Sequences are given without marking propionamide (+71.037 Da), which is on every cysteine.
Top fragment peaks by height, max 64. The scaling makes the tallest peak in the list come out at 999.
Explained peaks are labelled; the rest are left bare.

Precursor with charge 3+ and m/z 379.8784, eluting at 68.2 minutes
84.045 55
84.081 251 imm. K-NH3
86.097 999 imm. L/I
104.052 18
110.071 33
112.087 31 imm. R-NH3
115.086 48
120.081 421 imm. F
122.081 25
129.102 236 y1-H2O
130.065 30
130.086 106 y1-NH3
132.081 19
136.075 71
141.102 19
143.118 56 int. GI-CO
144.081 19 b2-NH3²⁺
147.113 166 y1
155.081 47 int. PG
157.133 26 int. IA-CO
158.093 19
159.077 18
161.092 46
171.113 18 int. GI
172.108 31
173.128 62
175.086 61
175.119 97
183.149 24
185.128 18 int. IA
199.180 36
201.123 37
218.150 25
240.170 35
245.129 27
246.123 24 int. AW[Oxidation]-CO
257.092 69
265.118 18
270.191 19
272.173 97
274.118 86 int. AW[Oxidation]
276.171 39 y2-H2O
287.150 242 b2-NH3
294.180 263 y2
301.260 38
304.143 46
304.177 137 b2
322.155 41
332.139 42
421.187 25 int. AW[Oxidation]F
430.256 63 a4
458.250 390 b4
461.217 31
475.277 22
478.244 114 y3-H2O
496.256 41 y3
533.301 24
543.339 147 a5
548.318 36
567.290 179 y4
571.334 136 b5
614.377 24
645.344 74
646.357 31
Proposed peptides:
  FRPGIAW[Oxidation]FK | 75%
Observed mass: 1136.613 Da

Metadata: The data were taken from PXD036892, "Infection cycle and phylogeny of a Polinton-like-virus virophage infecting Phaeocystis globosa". The study isolates and characterises a virophage (PgVV-14T) that co-infects the alga Phaeocystis globosa together with the giant virus PgV-14T. Proteomics was done on purified viral particles, a virophage-only lysate, and infected versus control cells at early, middle and late infection (4, 6 and 8 h). Conditions of this sample: method: Q Exactive HF. Enzymatic digestion was performed using trypsin. The fragmentation method was HCD.